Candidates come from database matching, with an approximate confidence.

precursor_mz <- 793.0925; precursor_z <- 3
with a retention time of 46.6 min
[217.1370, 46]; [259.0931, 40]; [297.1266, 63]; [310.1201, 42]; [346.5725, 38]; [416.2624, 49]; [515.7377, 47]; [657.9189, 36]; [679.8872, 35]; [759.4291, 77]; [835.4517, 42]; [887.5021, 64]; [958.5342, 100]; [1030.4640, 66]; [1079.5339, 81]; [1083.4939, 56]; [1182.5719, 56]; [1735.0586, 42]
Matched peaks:
| m/z | ion |
|---|---|
| 416.2624 | y3 |
| 759.4291 | y6 |
| 887.5021 | y7 |
| 958.5342 | y8 |
| 310.1201 | b3 |
| 835.4517 | b7 |
| 1079.5339 | b9 |
Peptide: N[Deamidated]GHWILLDEINLAQTEILQR [85%]
Modified residues: deamidation on N1; Molecular formula: C106H169N29O33; Monoisotopic mass: 2376.2438 Da; Matched intensity: 46%; Backbone bonds with an ion: 7 of 19; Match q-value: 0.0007; Observed mass: 2376.256 Da; Stretches of unproven order: N1-H3, W4-L7, D8-E9, I10-L12, T15-I17, L18-R20

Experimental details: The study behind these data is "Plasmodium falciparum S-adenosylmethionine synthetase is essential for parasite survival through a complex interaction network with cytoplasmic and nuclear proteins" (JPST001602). The sample: organism: Plasmodium falciparum; strain: NF54; extract: streptavidin pull-down of biotinylated proteins; method: nanoLC-MS/MS Orbitrap Exploris 480 DDA positive mode. The protease used was trypsin. Fragmentation technique: HCD.